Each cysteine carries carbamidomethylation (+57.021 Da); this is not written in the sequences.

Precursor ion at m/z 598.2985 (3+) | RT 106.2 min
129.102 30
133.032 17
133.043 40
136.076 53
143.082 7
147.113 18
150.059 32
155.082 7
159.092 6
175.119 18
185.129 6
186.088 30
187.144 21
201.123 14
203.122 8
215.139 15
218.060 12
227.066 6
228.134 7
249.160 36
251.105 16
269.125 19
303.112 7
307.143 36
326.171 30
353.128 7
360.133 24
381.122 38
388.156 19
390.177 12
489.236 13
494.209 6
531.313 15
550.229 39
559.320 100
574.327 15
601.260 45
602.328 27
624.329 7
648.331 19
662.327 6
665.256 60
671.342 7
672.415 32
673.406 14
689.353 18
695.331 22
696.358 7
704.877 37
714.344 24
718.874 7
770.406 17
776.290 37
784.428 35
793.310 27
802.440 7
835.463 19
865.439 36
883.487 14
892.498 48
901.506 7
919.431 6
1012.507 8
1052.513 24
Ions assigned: y1 +K = 147.113, y2 +C = 307.143, y5 +GGE = 550.229, y6 +D = 665.256, y7 +Q = 793.310, b7 = 802.440, b8 +V = 901.506, y1-H2O = 129.102, y7-NH3 = 776.290, y7-H2O++ = 388.156, b7-H2O = 784.428, b8-H2O = 883.487, int(PLD) = 326.171, int(PLDY) = 489.236, int(PLDYLS) = 689.353, C(cam) immonium = 133.043, Y immonium = 136.076
Proposed sequence: IPLDYLSVVQDGGECK (98%)
PTMs: only the fixed ones
Theoretical neutral mass: 1791.8713 Da
Intensity explained: 35%
Cleavages seen: 7 of 15
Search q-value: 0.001
Observed mass: 1791.874 Da
Order not shown by the fragments: I1-S7, G12-E14

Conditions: Source species: Nematostella vectensis. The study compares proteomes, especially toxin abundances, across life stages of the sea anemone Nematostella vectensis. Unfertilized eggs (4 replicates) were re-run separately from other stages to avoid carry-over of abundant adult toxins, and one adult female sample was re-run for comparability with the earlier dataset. The sample was digested using trypsin. MS2 spectra: HCD, acquired on Q Exactive.